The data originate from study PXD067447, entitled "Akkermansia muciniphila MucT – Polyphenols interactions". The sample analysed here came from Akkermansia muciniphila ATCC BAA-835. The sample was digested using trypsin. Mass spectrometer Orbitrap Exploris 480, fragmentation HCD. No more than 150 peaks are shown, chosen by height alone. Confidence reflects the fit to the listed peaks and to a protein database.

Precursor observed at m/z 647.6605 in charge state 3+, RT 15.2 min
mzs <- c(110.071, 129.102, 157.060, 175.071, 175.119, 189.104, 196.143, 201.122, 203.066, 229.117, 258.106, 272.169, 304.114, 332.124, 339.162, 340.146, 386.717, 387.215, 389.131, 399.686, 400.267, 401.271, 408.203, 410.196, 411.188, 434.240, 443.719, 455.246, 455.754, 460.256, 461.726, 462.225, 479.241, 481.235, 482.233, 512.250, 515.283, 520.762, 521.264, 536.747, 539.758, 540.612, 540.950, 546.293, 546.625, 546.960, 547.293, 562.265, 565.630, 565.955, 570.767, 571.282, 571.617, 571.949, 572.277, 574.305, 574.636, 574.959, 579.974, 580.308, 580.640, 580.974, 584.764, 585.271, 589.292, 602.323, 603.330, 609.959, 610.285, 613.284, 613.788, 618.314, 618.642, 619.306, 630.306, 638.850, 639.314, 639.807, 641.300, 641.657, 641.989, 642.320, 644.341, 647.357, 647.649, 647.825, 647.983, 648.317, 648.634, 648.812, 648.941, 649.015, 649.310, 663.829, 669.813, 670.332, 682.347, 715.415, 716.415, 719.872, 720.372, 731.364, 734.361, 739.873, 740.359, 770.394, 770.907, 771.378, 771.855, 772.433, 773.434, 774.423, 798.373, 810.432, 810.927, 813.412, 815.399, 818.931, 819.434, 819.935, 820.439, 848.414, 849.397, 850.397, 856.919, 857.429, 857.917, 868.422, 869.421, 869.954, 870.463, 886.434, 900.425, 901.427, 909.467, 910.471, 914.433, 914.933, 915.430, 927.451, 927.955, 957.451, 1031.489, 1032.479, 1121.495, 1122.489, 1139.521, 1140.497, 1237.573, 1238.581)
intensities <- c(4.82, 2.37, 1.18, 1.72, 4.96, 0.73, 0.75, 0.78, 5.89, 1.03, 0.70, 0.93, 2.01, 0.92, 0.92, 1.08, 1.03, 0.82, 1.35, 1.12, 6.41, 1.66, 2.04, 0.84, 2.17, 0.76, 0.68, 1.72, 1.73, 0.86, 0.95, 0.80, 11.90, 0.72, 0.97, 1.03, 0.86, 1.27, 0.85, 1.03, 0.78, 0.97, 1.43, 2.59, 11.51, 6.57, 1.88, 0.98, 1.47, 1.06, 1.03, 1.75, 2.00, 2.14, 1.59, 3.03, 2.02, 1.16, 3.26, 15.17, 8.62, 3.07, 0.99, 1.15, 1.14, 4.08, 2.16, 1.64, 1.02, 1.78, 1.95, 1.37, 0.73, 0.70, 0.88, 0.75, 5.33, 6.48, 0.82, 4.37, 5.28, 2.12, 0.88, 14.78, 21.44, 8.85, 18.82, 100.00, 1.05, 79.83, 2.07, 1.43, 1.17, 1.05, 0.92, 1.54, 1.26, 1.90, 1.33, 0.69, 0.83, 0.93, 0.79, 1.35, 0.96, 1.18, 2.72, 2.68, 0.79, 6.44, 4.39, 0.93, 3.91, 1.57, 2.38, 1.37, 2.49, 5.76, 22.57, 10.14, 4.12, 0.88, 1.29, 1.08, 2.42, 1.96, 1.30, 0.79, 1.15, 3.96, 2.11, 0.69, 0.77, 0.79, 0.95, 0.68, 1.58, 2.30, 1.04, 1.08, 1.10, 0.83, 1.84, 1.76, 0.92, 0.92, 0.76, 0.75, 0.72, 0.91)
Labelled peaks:
| m/z | ion |
|---|---|
| 175.119 | y1 |
| 272.169 | y2 |
| 400.267 | y3 |
| 515.283 | y4 |
| 602.323 | y5 |
| 715.415 | y6 |
| 772.433 | y7 |
| 386.717 | y7²⁺ |
| 455.246 | y8²⁺ |
| 520.762 | y9²⁺ |
| 719.872 | y12²⁺ |
| 770.394 | y13²⁺ |
| 818.931 | y14²⁺ |
| 546.293 | y14³⁺ |
| 579.974 | y15³⁺ |
| 618.314 | y16³⁺ |
| 203.066 | b2 |
| 304.114 | b3 |
| 900.425 | b8 |
| 1031.489 | b9 |
| 584.764 | b10²⁺ |
| 613.284 | b11²⁺ |
| 669.813 | b12²⁺ |
| 512.250 | y9-NH3²⁺ |
| 810.432 | y14-NH3²⁺ |
| 175.071 | a2 |
| 641.657 | prec-NH3³⁺ |
| 110.071 | imm. H |
| 387.215 | y7²⁺ iso1 |
| 401.271 | y3 iso1 |
| 521.264 | y9²⁺ iso1 |
| 546.625 | y14³⁺ iso1 |
| 546.960 | y14³⁺ iso2 |
| 547.293 | y14³⁺ iso3 |
| 580.308 | y15³⁺ iso1 |
| 580.640 | y15³⁺ iso2 |
| 580.974 | y15³⁺ iso3 |
| 585.271 | b10²⁺ iso1 |
| 603.330 | y5 iso1 |
| 613.788 | b11²⁺ iso1 |
| 641.989 | prec-NH3³⁺ iso1 |
| 642.320 | prec-NH3³⁺ iso2 |
| 716.415 | y6 iso1 |
| 720.372 | y12²⁺ iso1 |
| 773.434 | y7 iso1 |
| 810.927 | y14-NH3²⁺ iso1 |
| 819.434 | y14²⁺ iso1 |
| 819.935 | y14²⁺ iso2 |
| 820.439 | y14²⁺ iso3 |
| 901.427 | b8 iso1 |
Ranking:
1) SDTPTIREMHGLSDKPR via the M+1 peak [0.90]
Modified residues: none
Chemical formula: C80H134N26O28S
Calculated monoisotopic mass: 1938.9582 Da
Residues whose order the peaks leave open: I6-E8